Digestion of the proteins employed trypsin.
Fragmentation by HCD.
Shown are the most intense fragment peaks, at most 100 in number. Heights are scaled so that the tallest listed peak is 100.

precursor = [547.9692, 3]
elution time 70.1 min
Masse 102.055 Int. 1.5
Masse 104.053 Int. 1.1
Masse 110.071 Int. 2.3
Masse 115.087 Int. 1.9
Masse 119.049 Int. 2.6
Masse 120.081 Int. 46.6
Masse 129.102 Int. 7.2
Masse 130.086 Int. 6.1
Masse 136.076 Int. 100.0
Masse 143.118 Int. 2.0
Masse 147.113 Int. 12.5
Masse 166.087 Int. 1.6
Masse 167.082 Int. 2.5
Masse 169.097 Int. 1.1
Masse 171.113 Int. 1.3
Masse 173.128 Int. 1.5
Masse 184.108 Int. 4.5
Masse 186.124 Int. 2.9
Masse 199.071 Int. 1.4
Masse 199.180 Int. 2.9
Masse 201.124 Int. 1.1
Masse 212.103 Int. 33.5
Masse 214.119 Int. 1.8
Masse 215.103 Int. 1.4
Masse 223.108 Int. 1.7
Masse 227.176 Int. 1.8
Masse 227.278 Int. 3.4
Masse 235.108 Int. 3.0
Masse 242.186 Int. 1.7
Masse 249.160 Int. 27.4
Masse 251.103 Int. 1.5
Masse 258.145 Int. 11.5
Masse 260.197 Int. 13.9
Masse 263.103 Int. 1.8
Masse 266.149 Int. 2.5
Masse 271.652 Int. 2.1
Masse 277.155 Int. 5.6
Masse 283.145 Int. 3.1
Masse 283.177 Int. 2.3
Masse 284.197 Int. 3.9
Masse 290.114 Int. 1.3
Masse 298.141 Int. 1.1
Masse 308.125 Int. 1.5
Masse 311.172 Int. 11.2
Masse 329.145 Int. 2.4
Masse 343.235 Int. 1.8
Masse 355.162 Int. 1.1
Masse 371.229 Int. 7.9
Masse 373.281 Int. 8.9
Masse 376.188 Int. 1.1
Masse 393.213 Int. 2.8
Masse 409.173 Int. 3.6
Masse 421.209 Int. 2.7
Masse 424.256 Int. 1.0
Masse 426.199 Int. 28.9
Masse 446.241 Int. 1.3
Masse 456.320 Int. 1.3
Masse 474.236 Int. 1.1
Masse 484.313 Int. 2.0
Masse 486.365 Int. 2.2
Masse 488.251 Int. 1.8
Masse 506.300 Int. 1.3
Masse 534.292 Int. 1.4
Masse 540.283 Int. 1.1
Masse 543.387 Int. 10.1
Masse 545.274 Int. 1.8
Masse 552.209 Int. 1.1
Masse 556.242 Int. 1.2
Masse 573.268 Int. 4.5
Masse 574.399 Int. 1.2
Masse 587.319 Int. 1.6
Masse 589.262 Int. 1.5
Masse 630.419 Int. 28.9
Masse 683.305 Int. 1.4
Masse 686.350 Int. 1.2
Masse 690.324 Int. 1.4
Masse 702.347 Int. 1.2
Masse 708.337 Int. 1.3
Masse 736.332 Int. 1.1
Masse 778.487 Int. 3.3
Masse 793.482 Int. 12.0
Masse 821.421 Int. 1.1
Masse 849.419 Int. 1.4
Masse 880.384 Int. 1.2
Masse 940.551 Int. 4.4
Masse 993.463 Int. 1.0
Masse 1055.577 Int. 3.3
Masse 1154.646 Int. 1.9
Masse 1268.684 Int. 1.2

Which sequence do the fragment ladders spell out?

A neutral mass of 1640.886 Da follows from the precursor at m/z 547.9692 with charge 3+.

y series, read from the C-terminus, beginning at water plus a proton (19.018):
y1 147.113: +128.095 = K
y2 260.197: +113.084 = L/I
y3 373.281: +113.084 = L/I
y4 486.365: +113.084 = L/I
y5 543.387: +57.022 = G
y6 630.419: +87.032 = S
y7 793.482: +163.063 = Y
y8 940.551: +147.069 = F
y9 1055.577: +115.026 = D
y10 1154.646: +99.069 = V
y11 1268.684: +114.038 = N
Delta (MH+ - last y): 373.21 = a stretch that the mass alone does not identify

Reading the b ions from the N-terminus, with a proton (1.007) as the start:
b2 277.155: +276.148 = possibly L/I + Y (order not shown)
b4 488.251: +211.096 = possibly N + P (order not shown)
b5 587.319: +99.068 = V
b6 702.347: +115.028 = D
b7 849.419: +147.072 = F

Across the two ladders, b 277.155 to the complement of y 1268.684: 97.06 = P

Partial sequence: [276.148 Da]PNVDFYSGLLLK. L is written for L/I.

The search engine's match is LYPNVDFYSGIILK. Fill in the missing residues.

Gap 276.148 -> LY (276.147)
Whole peptide: calculated 1640.881 Da, measured 1640.886.

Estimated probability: 0.99
Annotation: immonium Y at 136.076 | immonium F at 120.081 | PN internal at 212.103 | PNVD internal at 426.199 | y6 at 630.419 | a2 at 249.160 | y2 at 260.197 | y1 at 147.113 | y7 at 793.482 | SGI internal at 258.145 | PNV internal at 311.172 | y5 at 543.387 | y3 at 373.281 | SGII internal at 371.229 | y1-H2O at 129.102 | y1-NH3 at 130.086 | b2 at 277.155 | PN-CO internal at 184.108 | PNVDF internal at 573.268 | y8 at 940.551 | GII internal at 284.197 | y9 at 1055.577 | DF-CO internal at 235.108 | NV-CO internal at 186.124 | II-CO internal at 199.180 | YSGI internal at 421.209 | NVD internal at 329.145 | y4 at 486.365 | GI-CO internal at 143.118 | y10 at 1154.646 | II internal at 227.176 | b4 at 488.251 | DF internal at 263.103 | NV internal at 214.119 | y2-H2O at 242.186 | YS-CO internal at 223.108 | b5 at 587.319 | YSG internal at 308.125 | YS internal at 251.103 | b7 at 849.419 | VD internal at 215.103 | YSG-H2O internal at 290.114 | GI internal at 171.113 | y11 at 1268.684 | b6 at 702.347 | YPNV internal at 474.236 | PNVDFY internal at 736.332 | a7 at 821.421